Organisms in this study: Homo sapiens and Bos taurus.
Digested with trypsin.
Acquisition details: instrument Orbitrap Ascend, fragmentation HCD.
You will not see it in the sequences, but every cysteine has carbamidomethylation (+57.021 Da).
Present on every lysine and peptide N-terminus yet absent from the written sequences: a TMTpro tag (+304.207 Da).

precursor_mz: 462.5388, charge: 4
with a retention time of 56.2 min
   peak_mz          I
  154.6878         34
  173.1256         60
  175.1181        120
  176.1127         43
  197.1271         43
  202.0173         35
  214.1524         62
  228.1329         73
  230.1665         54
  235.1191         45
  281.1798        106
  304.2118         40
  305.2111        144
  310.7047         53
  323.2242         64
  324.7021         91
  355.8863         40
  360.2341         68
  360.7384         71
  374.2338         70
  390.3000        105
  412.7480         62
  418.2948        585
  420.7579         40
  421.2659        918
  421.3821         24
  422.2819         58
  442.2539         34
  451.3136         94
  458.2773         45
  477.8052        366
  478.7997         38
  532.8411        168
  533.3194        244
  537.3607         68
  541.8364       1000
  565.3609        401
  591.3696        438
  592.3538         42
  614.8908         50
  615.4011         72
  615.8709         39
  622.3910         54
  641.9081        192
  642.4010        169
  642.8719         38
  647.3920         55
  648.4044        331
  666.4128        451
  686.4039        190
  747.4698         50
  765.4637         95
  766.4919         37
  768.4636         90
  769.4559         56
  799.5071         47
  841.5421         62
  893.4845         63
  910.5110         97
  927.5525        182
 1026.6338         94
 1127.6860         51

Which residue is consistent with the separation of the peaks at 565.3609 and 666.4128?
gap=101.0519; residue=threonine (T); residue mass=101.0477

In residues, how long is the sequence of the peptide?
Its length is 10 residues.

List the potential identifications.
1) LFTVQIPHKR: 99%

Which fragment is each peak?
{"175.1181": "y1", "304.2118": "y2++", "421.2659": "y4++", "281.1798": "y4+++", "477.8052": "y5++", "541.8364": "y6++", "591.3696": "y7++", "418.2948": "b1", "565.3609": "b2", "666.4128": "b3", "412.7480": "y4-NH3++", "533.3194": "y6-NH3++", "648.4044": "b3-H2O", "747.4698": "b4-H2O", "390.3000": "a1", "458.2773": "p-NH3++++", "228.1329": "int VQ", "235.1191": "int PH", "305.2111": "whole tag"}

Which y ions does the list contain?
y1, y2, y4, y5, y6 and y7.